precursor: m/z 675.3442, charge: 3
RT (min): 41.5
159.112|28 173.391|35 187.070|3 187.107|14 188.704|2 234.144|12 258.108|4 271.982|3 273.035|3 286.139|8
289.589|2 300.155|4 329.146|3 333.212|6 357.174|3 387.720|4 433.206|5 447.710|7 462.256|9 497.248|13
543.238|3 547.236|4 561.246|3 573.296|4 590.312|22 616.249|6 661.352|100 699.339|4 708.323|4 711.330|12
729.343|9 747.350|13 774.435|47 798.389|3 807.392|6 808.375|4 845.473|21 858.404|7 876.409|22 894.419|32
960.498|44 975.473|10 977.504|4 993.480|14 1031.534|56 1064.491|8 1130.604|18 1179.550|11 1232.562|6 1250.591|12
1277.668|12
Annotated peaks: 234.144 is y2 +SK | 333.212 is y3 +V | 462.256 is y4 +E | 590.312 is y5 +Q | 661.352 is y6 +A | 774.435 is y7 +I | 387.720 is y7^2 | 845.473 is y8 +A | 960.498 is y9 +D | 1031.534 is y10 +A | 1130.604 is y11 +V | 1277.668 is y12 +F | 187.107 is b2 +SV | 547.236 is b6 | 747.350 is b8 +SL | 894.419 is b9 +F | 993.480 is b10 +V | 1179.550 is b12 +AD | 1250.591 is b13 +A | 616.249 is b7-18 | 729.343 is b8-18 | 876.409 is b9-18 | 975.473 is b10-18 | 1232.562 is b13-18 | 159.112 is a2 | 187.070 is internal AD | 258.108 is internal QE | 286.139 is internal VAD | 300.155 is internal DAI | 329.146 is internal AQE | 357.174 is internal QEV | 433.206 is internal FVAD
Top candidate: SVGSSESLFVADAIAQEVSK (99%)
Formula: C87H142N22O33
Intensity explained: 81%
Cleavages seen: 13 of 19
From protein: Thymidylate synthase ThyX (thyX, A0A0D8FYU4)
Location: 235-254
Species: Ferrimicrobium acidiphilum
Order not fixed by the main ion series: S1-V2, G3-E6, S7-L8, S19-K20

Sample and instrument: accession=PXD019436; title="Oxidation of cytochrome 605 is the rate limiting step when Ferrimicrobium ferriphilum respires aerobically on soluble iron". Organism: Ferrimicrobium acidiphilum DSM 19497. Experimental condition: run type: fraction series; strain: DSM 19497; material: cells; fraction: basic reverse phase fraction 09. The protease here was trypsin. Run on Orbitrap Fusion, fragmented with HCD.